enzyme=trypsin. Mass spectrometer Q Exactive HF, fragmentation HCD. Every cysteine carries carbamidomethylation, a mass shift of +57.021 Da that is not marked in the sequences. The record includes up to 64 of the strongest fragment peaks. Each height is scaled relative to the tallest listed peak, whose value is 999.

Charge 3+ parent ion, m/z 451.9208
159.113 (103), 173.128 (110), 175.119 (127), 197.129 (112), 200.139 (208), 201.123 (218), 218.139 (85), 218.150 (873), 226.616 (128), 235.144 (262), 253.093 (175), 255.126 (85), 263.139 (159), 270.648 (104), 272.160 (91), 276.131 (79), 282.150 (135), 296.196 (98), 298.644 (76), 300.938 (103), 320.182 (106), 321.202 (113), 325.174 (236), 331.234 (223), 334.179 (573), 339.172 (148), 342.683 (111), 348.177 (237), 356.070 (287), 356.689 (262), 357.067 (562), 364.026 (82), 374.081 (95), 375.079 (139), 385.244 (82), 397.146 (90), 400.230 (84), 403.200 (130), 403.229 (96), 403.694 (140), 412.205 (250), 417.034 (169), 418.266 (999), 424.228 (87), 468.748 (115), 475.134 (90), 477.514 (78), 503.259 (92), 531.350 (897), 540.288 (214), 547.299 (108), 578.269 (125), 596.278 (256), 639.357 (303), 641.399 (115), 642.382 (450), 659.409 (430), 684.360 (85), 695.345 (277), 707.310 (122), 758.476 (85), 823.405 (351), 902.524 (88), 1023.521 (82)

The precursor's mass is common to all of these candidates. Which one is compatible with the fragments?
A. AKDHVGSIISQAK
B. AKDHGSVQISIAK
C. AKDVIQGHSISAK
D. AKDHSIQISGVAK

Choice B (AKDHGSVQISIAK). Per candidate, the matched b and y ions number 7 for A, 18 for B, 4 for C and 5 for D.

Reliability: firm
Labelled peaks: y2 218.150 | y3 331.234 | y4 418.266 | y5 531.350 | y6 659.409 | y7 758.476 | y9 902.524 | b2 200.139 | b4++ 226.616 | b5++ 255.126 | b6 596.278 | b6++ 298.644 | b7 695.345 | b7++ 348.177 | b8 823.405 | b8++ 412.205 | b9++ 468.748 | b10 1023.521 | y2-NH3 201.123 | y6-H2O 641.399 | y6-NH3 642.382 | y6-H2O++ 321.202 | b6-H2O 578.269 | b7-H2O++ 339.172 | b8-H2O++ 403.200 | b8-NH3++ 403.694 | b10-H2O++ 503.259 | internal DH 253.093 | internal SIA 272.160 | internal ISIA 385.244 | internal DHGS 397.146